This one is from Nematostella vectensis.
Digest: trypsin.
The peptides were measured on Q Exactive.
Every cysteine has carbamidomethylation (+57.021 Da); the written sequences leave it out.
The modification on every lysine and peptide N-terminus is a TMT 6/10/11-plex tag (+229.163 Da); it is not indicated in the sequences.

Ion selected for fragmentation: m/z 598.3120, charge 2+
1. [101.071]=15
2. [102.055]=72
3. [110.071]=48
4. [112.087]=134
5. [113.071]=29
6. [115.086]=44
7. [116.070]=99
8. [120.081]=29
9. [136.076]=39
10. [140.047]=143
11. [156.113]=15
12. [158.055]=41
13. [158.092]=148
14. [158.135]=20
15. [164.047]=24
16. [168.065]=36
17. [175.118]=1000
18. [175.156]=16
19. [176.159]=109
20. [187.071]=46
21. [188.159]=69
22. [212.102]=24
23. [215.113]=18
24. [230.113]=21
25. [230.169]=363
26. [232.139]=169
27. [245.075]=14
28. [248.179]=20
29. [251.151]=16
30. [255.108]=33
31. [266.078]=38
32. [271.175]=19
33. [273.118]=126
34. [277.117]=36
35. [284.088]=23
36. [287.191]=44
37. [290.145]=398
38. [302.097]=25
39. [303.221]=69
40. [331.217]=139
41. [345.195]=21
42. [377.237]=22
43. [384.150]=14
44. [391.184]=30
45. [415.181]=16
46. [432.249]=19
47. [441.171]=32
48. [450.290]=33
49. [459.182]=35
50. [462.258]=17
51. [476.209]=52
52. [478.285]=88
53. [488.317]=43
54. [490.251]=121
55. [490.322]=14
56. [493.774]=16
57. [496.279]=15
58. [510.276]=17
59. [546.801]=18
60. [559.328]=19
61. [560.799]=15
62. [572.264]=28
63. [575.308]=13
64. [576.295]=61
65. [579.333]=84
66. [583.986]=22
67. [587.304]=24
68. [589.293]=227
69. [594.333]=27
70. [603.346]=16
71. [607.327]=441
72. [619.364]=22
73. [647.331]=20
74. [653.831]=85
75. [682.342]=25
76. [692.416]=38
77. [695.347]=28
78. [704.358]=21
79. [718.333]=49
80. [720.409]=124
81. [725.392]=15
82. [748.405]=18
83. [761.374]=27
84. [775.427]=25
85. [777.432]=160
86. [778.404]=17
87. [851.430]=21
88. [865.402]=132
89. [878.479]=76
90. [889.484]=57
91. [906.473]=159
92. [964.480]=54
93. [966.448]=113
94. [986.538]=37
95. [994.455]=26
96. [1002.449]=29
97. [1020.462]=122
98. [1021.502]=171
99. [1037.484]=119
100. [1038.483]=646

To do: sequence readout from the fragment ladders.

Precursor record: m/z 598.3120 | charge 2+ | neutral mass 1194.609 Da.

Start at 19.018 (water plus a proton) and follow the y series from the C-terminus:
y1 175.118: +156.100 = R
y2 290.145: +115.027 = D
y 476.209: +186.064 = a gap that may be W, or A + D, or E + G (this step gives no order)
y 589.293: +113.084 = L/I
y 718.333: +129.040 = E
y 865.402: +147.069 = F
Last y ion to MH+: 330.21 = T with the terminal +229.16

b ladder, starting at 1.007 for a proton, read from the N-terminus:
b1 331.217: +330.210 = T with the terminal +229.16
b2 478.285: +147.068 = F
b3 607.327: +129.042 = E
b4 720.409: +113.082 = L/I
b5 777.432: +57.023 = G
b6 906.473: +129.041 = E
b7 1021.502: +115.029 = D
How far from the last b ion to MH+ minus water? 156.10 = R

The peptide matched here is TFEIGEDR; its mass is calculated as 1194.608 Da. These steps cannot tell L from I.

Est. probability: 0.99
Matched peaks:
102.06	imm. E
112.09	imm. R-NH3
120.08	imm. F
158.09	y1-NH3
175.12	y1
187.07	int GE
230.17	intact tag
245.08	int ED
273.12	y2-NH3
277.12	int FE
284.09	int GED-H2O
290.15	y2
302.10	int GED
303.22	a1
331.22	b1
415.18	int IGED
450.29	a2
459.18	y4-NH3
476.21	y4
478.29	b2
572.26	y5-NH3
579.33	a3
589.29	y5
607.33	b3
692.42	a4
718.33	y6
720.41	b4
777.43	b5
865.40	y7
878.48	a6
906.47	b6
1021.50	b7